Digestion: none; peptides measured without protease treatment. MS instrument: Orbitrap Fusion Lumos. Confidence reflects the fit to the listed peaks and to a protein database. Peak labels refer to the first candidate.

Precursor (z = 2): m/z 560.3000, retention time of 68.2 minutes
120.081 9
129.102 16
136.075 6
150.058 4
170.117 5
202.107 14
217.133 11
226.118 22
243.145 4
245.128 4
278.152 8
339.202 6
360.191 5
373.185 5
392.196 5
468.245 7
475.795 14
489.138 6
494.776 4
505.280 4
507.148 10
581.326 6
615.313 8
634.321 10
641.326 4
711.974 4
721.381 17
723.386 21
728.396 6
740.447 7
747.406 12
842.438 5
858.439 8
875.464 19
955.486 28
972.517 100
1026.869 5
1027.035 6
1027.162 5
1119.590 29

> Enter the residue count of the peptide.
A total of 9 residues.

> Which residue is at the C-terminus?
M (methionine).

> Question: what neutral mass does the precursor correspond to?
Neutral mass: 1118.585 Da; formula: (m/z − 1.00728) × 2.

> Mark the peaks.
972.517 -> y8, 1119.590 -> p, 955.486 -> y8-NH3, 226.118 -> PQ internal, 875.464 -> y7, 747.406 -> y6, 217.133 -> a2, 634.321 -> y5, 120.081 -> immonium F, 615.313 -> b5, 858.439 -> y7-NH3, 278.152 -> y2, 468.245 -> PQIE internal, 339.202 -> PQI internal, 581.326 -> PQIEI internal, 728.396 -> b6, 373.185 -> b3, 842.438 -> b7, 392.196 -> y3, 245.128 -> b2, 505.280 -> y4, 150.058 -> y1, 243.145 -> NK internal

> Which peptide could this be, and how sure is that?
{"FPQIEINKM": "90%"}